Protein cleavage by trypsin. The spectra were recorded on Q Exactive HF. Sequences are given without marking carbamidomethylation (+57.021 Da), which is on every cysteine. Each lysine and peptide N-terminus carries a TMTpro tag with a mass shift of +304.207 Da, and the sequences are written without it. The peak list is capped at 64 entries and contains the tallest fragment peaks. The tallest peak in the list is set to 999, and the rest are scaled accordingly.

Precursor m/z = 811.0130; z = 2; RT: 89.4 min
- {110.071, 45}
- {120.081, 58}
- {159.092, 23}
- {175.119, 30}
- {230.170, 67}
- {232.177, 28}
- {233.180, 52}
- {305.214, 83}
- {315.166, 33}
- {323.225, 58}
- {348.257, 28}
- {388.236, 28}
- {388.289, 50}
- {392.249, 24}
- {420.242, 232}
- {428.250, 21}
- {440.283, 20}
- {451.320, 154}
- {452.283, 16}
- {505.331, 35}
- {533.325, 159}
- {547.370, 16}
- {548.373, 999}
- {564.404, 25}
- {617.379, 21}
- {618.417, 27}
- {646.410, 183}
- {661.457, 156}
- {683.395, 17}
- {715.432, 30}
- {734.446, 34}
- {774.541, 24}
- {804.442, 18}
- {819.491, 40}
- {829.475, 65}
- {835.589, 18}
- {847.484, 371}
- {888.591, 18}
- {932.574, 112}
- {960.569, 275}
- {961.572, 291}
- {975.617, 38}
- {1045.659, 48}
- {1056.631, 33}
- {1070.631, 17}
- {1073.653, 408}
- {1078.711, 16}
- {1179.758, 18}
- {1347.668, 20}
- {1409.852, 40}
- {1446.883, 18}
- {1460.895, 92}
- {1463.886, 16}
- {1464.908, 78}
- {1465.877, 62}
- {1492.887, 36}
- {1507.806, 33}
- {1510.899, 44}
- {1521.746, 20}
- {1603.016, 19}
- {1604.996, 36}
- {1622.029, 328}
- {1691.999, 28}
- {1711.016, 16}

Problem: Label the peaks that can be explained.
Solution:
y1 +K 451.320
y2 +P 548.373
y3 +I 661.457
y4 +L 774.541
y5 +N 888.591
y6 +S 975.617
b1 +D 420.242
b2 +I 533.325
b3 +L 646.410
b5 +SN 847.484
b6 +L 960.569
b7 +I 1073.653
b4-H2O 715.432
b5-H2O 829.475
b7-NH3 1056.631
a1 392.249
a2 505.331
a3 618.417
a5 819.491
a6 932.574
a7 1045.659
internal-LSN 315.166
internal-ILSN 428.250
cleaved tag 305.214
b6 isotope 961.572

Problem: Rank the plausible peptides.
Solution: DILSNLIPK (0.99)

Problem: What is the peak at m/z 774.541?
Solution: It is y4 at m/z 774.541: the last 4 residues (LIPK), charge 1+.

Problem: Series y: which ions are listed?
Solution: y1, y2, y3, y4, y5 and y6.